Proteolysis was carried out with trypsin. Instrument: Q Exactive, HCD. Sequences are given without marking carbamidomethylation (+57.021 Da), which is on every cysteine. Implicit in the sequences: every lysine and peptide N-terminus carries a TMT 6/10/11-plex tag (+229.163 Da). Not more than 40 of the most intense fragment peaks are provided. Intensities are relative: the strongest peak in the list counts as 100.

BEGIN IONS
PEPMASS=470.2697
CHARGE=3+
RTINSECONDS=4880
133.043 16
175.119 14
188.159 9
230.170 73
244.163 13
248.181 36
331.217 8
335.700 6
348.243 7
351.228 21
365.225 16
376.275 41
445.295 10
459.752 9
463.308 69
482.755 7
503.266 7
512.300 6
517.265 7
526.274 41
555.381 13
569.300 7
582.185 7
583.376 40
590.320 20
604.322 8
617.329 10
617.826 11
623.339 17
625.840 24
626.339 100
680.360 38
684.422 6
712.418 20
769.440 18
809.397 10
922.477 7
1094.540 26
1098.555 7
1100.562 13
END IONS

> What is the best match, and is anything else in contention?
TRLEGCSK - confident, 99%

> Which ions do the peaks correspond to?
y1	376.275
y2	463.308
y3	623.339
y4	680.360
y5	809.397
y6	922.477
b1	331.217
b2++	244.163
b4++	365.225
b7++	517.265
y2-H2O	445.295
b3-NH3	583.376
b4-NH3	712.418
b5-NH3	769.440
C(cam) immonium	133.043
tag ion	230.170

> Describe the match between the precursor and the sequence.
Expected m/z 470.2709; deviation -2.6 ppm.

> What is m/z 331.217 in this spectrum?
m/z 331.217 is identified as b1, representing the first residue (T), charge 1+.

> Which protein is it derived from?
Bifunctional 3'-phosphoadenosine 5'-phosphosulfate synthase 2 (PAPSS2, O95340), residues 308 to 315.